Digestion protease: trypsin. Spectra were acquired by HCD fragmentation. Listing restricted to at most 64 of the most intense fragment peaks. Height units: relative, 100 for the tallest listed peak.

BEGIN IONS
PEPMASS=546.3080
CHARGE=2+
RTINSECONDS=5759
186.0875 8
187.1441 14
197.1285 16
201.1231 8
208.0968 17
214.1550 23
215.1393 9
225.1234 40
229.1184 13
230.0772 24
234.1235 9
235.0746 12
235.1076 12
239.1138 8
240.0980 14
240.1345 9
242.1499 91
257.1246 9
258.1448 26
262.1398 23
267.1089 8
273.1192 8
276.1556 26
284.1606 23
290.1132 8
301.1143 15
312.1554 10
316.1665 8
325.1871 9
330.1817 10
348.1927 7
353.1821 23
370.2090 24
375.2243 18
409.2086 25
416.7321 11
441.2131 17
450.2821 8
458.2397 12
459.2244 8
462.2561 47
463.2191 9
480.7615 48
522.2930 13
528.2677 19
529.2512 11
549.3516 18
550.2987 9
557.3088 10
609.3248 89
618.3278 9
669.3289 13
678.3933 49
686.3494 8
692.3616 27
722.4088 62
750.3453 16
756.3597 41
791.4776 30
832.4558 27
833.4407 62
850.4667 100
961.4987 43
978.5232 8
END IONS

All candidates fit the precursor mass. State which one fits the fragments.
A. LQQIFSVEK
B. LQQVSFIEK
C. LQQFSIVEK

Selected: A, LQQIFSVEK.

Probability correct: 99%
Fragment annotation: 201.12: int(VE-CO); 214.16: a2; 225.12: b2-NH3; 229.12: int(VE); 235.11: int(FS); 242.15: b2; 257.12: int(QQ); 258.14: y2-H2O; 276.16: y2; 330.18: int(IFS-H2O); 348.19: int(IFS); 353.18: b3-NH3; 370.21: b3; 375.22: y3; 416.73: y7-H2O^2+; 462.26: y4; 463.22: int(FSVE); 480.76: y8-H2O^2+; 609.32: y5; 722.41: y6; 832.46: y7-H2O; 833.44: y7-NH3; 850.47: y7; 961.50: y8-NH3; 978.52: y8
Likely interfering peptide: DGYSM(ox)IFDK (2+), giving 262.14: y2; 409.21: y3; 522.29: y4; 669.33: y5; 756.36: y6